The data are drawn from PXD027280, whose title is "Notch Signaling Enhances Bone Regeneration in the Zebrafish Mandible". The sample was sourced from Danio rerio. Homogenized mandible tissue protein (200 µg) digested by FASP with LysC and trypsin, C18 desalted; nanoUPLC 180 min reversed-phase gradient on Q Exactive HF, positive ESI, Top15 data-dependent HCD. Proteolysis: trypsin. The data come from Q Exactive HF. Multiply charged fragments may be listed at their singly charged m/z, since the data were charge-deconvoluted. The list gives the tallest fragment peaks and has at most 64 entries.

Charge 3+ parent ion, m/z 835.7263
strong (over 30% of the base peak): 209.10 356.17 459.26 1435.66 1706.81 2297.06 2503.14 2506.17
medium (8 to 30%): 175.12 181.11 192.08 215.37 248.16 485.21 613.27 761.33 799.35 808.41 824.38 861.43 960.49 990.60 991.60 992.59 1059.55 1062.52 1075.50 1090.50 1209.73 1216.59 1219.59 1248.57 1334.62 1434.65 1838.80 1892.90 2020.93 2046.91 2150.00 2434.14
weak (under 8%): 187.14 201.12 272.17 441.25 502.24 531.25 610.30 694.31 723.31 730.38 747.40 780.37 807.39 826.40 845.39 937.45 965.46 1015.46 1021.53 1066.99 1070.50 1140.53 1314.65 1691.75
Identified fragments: y2 +TK (248.16); y4 +PN (459.26); y6 +RD (730.38); y7 +M (861.43); y8 +V (960.49); y9 +V (1059.55); y10 +C[+57.0215] (1219.59); y10(2+) (610.30); y11 +D (1334.62); y12 +T (1435.66); y15 +GTL (1706.81); y16 +W (1892.90); y17 +Q (2020.93); y18 +E (2150.00); y18(2+) (1075.50); y19 +F (2297.06); y20 +H (2434.14); b2 +AH (209.10); b3 +F (356.17); b4 +E (485.21); b5 +Q (613.27); b6 +W (799.35); b9 +GTL (1070.50); b17 (2046.91); y4-18 (441.25); y15-17(2+) (845.39); y18-17(2+) (1066.99); y19-17(2+) (1140.53); b17-17(2+) (1015.46); a2 (181.11); int(VMRD) (502.24)
Putative peptide: AHFEQWGTLTDC[+57.0215]VVMRDPNTK, secure, 99%
PTMs: carbamidomethylation on C12
Chemical formula: C108H165N31O34S2
Monoisotopic mass: 2504.1577 Da
Error: -0.2 ppm
Intensity explained: 62%
Backbone bonds with an ion: 15 of 20